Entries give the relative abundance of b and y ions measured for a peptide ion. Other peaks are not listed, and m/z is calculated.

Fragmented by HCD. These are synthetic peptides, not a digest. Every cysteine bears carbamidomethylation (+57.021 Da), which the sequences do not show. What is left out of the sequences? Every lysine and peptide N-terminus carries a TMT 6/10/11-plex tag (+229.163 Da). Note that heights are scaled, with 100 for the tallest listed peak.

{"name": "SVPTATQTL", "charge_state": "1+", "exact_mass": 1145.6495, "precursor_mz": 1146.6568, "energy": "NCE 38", "ions": [[132.102,2,"y1"],[233.150,1,"y2"],[317.202,100,"b1"],[416.271,75,"b2"],[513.323,3,"b3"],[614.371,20,"b4"],[685.408,14,"b5"],[731.393,3,"y7"],[786.456,8,"b6"],[914.514,4,"b7"],[1015.562,1,"b8"]]}

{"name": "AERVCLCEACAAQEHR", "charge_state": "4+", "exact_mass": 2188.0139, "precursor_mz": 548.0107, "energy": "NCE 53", "ions": [[156.593,4,"y2^2"],[175.119,100,"y1"],[293.679,26,"b3^2"],[301.207,10,"b1"],[312.178,70,"y2"],[343.213,11,"b4^2"],[423.229,63,"b5^2"],[430.250,14,"b2"],[441.220,18,"y3"],[479.771,24,"b6^2"],[535.231,4,"y13^3"],[559.786,56,"b7^2"],[586.351,3,"b3"],[624.307,69,"b8^2"],[640.316,20,"y5"],[659.826,15,"b9^2"],[711.353,13,"y6"],[845.450,5,"b5"],[871.384,3,"y7"]]}

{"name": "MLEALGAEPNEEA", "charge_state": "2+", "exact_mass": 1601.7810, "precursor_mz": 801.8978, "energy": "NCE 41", "ions": [[219.098,3,"y2"],[348.140,1,"y3"],[361.211,55,"b1"],[462.183,2,"y4"],[474.295,39,"b2"],[559.236,9,"y5"],[603.337,100,"b3"],[674.374,100,"b4"],[787.459,38,"b5"],[844.480,68,"b6"],[915.517,31,"b7"],[1044.560,16,"b8"]]}

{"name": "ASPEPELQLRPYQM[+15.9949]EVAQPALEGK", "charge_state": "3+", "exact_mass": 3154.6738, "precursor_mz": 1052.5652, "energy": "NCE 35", "ions": [[301.207,51,"b1"],[376.276,20,"y1"],[388.239,61,"b2"],[422.260,5,"y6^2"],[433.297,63,"y2"],[562.340,32,"y3"],[614.335,51,"b4"],[675.424,22,"y4"],[675.883,20,"b10^2"],[746.461,7,"y5"],[840.430,24,"b6"],[843.514,100,"y6"],[869.970,5,"b13^2"],[953.514,12,"b7"],[971.572,12,"y7"],[1008.009,2,"b15^2"],[1042.609,22,"y8"],[1057.543,2,"b16^2"],[1081.573,12,"b8"],[1093.062,2,"b17^2"],[1141.678,7,"y9"],[1157.091,5,"b18^2"],[1158.633,2,"y18^2"],[1194.657,7,"b9"],[1270.720,5,"y10"],[1271.680,7,"y20^2"],[1297.678,2,"b21^2"],[1350.758,5,"b10"],[1384.728,5,"y22^2"],[1390.710,2,"b23^2"]]}

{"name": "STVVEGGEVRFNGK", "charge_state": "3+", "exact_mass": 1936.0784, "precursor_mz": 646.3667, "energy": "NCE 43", "ions": [[317.202,54,"b1"],[376.276,38,"y1"],[418.250,86,"b2"],[433.297,60,"y2"],[475.293,57,"y6^2"],[517.318,100,"b3"],[547.340,46,"y3"],[568.325,4,"y8^2"],[596.835,24,"y9^2"],[616.387,74,"b4"],[661.357,10,"y10^2"],[694.409,50,"y4"],[710.891,11,"y11^2"],[745.429,36,"b5"],[760.425,6,"y12^2"],[802.451,18,"b6"],[810.949,10,"y13^2"],[859.472,23,"b7"],[949.578,5,"y6"],[988.515,26,"b8"],[1192.664,4,"y9"],[1321.706,6,"y10"]]}

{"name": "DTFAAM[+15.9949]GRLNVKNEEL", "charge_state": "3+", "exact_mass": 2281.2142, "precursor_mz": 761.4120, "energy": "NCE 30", "ions": [[132.102,6,"y1"],[261.145,4,"y2"],[345.197,100,"b1"],[446.245,32,"b2"],[548.276,21,"b8^2"],[593.313,26,"b3"],[604.818,4,"b9^2"],[661.840,6,"b10^2"],[664.350,43,"b4"],[672.396,9,"y9^2"],[700.907,43,"y10^2"],[735.387,74,"b5"],[809.943,8,"y12^2"],[845.461,8,"y13^2"],[861.488,23,"y5"],[882.423,8,"b6"],[918.996,9,"y14^2"],[960.556,8,"y6"],[969.519,17,"y15^2"],[1074.599,11,"y7"],[1187.683,13,"y8"]]}

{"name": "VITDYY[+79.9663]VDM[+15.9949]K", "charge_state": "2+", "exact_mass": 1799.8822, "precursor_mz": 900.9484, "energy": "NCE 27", "ions": [[329.239,80,"b1"],[376.276,25,"y1"],[442.323,70,"b2"],[523.311,100,"y2"],[543.370,27,"b3"],[638.338,12,"y3"],[658.397,79,"b4"],[680.291,2,"y8^2"],[736.833,3,"y9^2"],[737.406,6,"y4"],[821.461,14,"b5"],[980.436,7,"y5"],[1064.490,7,"b6"],[1143.500,26,"y6"],[1163.559,6,"b7"],[1258.526,8,"y7"],[1278.586,53,"b8"],[1359.574,18,"y8"],[1425.621,3,"b9"],[1472.658,16,"y9"]]}